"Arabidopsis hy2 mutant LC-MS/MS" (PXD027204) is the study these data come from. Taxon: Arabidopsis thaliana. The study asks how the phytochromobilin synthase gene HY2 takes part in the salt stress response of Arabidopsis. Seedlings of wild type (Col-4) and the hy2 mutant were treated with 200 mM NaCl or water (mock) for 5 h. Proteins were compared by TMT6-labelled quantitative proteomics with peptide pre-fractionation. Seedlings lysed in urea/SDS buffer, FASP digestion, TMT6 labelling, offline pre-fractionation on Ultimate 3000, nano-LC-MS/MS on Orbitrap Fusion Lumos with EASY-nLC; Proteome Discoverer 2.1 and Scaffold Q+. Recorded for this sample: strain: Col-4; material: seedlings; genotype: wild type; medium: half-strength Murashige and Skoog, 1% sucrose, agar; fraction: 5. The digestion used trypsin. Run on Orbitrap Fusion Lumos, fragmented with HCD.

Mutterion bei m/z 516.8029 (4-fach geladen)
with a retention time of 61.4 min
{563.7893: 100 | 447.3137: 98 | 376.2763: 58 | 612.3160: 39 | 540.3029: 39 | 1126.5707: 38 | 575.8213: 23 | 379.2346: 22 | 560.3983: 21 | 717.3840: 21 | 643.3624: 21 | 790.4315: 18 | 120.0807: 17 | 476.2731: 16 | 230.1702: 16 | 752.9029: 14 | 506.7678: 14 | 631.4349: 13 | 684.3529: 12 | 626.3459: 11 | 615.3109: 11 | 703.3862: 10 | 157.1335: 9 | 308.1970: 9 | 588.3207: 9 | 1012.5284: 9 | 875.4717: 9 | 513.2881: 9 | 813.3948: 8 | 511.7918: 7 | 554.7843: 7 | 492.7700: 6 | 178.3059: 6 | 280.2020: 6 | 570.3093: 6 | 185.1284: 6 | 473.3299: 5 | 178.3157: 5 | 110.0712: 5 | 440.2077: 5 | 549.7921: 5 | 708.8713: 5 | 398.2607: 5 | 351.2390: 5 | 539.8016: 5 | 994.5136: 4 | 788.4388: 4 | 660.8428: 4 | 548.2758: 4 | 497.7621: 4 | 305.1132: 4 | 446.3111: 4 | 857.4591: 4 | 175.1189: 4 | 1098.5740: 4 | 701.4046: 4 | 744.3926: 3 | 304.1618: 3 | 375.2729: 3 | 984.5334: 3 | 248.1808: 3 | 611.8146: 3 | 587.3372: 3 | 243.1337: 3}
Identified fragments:
y1 +K(tmt)	376.28
y2 +A	447.31
y3 +L	560.40
y4 +A	631.43
b4	588.32
b5 +L	701.40
b6 +S	788.44
b7 +S	875.47
b8 +H	1012.53
b8++	506.77
b9 +N	1126.57
b9++	563.79
b10++ +P	612.32
b11++ +P	660.84
b12++ +L	717.38
b13++ +A	752.90
b4-H2O	570.31
b7-H2O	857.46
b8-H2O	994.51
b8-H2O++	497.76
b9-H2O++	554.78
b12-NH3++	708.87
b13-NH3++	744.39
a8	984.53
a9	1098.57
internal-LA-CO	157.13
internal-LA	185.13
internal-EL	243.13
internal-PPL	308.20
internal-PPLA	379.23
Imm-H	110.07
whole tag	230.17
Peptide candidates: {"(tmt)-AASELSSHNPPLALAK(tmt)": 0.99}
Mods: a TMT 6/10/11-plex tag on the N-terminus and a TMT 6/10/11-plex tag on K16
Elemental formula: C86[13C]8H156N22[15N]2O27
Calculated monoisotopic mass: 2063.1781 Da
Share of listed intensity explained: 66%
Bond coverage: 12 of 15
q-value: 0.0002
Residues the ladder does not order: A1-E4